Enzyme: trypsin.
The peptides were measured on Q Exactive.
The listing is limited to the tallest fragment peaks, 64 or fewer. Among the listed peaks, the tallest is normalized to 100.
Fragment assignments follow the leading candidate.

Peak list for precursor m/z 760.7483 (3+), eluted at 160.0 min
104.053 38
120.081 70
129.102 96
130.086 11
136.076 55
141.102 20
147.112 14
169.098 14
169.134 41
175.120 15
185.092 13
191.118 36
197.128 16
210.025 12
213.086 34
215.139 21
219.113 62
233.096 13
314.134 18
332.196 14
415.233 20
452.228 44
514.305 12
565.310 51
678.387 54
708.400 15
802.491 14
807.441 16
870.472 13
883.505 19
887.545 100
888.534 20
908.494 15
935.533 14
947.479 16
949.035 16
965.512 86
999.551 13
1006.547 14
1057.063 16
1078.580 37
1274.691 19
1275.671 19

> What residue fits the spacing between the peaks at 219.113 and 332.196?
The gap amounts to 113.083; the matching residue is leucine or isoleucine (L/I) at residue mass 113.084.

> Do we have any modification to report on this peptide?
No reportable modification.

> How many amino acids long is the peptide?
Peptide length = 20 residues.

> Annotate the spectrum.
  175.120 y1
  452.228 y3
  565.310 y4
  678.387 y5
  807.441 y6
  908.494 y7
  965.512 y8
  1078.580 y9
  1274.691 y11
  219.113 b2
  332.196 b3
  1006.547 b9
  947.479 y8-18
  415.233 b4-18
  514.305 b5-18
  191.118 a2
  169.134 int. PV-28
  197.128 int. PV
  215.139 int. IT
  233.096 int. MT
  104.053 imm M
  120.081 imm F
  136.076 imm Y

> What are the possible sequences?
1. AFITVLEMTPVLGTEIINYR (prob. 99%)

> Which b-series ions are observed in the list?
b2, b3 and b9.

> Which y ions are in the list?
y1, y3, y4, y5, y6, y7, y8, y9 and y11.

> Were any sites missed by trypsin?
No site was missed.